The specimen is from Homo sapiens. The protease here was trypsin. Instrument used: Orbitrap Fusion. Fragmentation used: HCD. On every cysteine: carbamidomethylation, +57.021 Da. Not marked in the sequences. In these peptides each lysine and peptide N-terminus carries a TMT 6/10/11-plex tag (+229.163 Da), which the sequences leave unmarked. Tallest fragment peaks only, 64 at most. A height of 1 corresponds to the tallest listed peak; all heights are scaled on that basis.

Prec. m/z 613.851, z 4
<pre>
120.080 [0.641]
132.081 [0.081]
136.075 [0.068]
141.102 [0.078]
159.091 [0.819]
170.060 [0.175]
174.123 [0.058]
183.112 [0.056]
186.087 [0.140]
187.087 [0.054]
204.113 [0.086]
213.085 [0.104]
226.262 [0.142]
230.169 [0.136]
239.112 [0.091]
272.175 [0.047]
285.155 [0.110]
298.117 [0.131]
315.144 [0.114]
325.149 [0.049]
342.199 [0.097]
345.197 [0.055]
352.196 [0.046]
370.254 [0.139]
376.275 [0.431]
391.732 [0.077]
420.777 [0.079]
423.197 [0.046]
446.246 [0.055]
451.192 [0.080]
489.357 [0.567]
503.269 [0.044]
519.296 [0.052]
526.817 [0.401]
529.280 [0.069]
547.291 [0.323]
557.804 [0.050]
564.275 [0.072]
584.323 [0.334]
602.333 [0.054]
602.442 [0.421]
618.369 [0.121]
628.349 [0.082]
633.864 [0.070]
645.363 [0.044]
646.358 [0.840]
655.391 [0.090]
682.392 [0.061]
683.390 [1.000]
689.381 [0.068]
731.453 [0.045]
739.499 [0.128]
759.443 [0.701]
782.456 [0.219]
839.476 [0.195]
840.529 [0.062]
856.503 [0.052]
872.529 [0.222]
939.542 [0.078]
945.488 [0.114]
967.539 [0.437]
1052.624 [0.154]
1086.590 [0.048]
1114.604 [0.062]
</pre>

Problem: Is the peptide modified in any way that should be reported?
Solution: Modifications to report: none.

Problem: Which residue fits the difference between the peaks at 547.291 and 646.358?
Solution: gap=99.067; residue=valine (V); residue mass=99.068

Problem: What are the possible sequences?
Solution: DTTVIIWQVDPDTHLLK
Confidence: 0.99
Could also be: none in contention

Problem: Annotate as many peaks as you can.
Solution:
- y1+, 376.275
- y2+, 489.357
- y3+, 602.442
- y4+, 739.499
- y4++, 370.254
- y5++, 420.777
- y7+, 1052.624
- y7++, 526.817
- y9++, 633.864
- b1+, 345.197
- b2+, 446.246
- b3+, 547.291
- b4+, 646.358
- b5+, 759.443
- b6+, 872.529
- y10-NH3++, 689.381
- b3-H2O+, 529.280
- b4-H2O+, 628.349
- a3+, 519.296
- a4+, 618.369
- int(DP), 213.085
- int(TH), 239.112
- int(WQ), 315.144
- int(THL), 352.196
- int(PDTH), 451.192
- int(PDTHL), 564.275
- immonium W, 159.091
- cleaved tag, 230.169

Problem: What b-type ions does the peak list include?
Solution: b1, b2, b3, b4, b5 and b6.

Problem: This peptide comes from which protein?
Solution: WD repeat-containing protein 26 (WDR26, Q9H7D7), residues 376 to 392.